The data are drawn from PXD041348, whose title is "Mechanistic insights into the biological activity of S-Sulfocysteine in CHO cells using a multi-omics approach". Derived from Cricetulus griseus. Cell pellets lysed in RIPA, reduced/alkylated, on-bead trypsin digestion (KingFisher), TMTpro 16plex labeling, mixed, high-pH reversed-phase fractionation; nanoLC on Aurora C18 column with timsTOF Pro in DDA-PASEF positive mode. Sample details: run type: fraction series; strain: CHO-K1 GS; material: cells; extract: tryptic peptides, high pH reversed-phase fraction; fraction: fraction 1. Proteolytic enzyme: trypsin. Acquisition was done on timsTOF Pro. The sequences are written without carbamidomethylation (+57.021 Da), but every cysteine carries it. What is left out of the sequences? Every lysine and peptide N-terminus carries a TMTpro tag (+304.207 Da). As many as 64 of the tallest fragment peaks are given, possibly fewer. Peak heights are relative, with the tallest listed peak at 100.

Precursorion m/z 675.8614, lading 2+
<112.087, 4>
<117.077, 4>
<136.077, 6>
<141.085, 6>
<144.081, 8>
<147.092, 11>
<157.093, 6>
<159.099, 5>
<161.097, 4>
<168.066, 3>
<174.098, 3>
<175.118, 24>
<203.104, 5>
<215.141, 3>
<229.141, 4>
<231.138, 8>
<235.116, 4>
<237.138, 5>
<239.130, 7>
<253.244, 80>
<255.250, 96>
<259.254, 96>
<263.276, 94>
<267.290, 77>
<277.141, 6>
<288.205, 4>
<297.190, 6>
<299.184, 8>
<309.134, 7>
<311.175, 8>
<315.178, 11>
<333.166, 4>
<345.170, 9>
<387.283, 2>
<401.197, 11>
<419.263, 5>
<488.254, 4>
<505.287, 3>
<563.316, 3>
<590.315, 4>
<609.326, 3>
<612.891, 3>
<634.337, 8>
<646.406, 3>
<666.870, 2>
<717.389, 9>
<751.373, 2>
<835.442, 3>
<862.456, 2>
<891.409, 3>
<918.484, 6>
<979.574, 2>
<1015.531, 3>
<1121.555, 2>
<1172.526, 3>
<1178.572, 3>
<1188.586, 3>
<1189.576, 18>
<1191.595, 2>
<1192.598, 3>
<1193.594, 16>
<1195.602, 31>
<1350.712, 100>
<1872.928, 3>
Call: EAETQAEIR, probability 0.90
Mods: only the fixed ones
Elemental formula: C50[13C]7H96N14[15N]2O21
Calculated mass: 1349.7111 Da
Matched intensity: 17%
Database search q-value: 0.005
Source protein: EVI5-like protein (Evi5, G3HEC6)
Observed mass: 1349.708 Da
Residues whose order the peaks leave open: E1-A2, T4-E7
Assignments: 112.087: R-NH3 immonium | 175.118: y1 | 288.205: y2 | 505.287: b2 | 634.337: b3 | 666.870: precursor-H2O^2+ | 717.389: y6 | 1350.712: precursor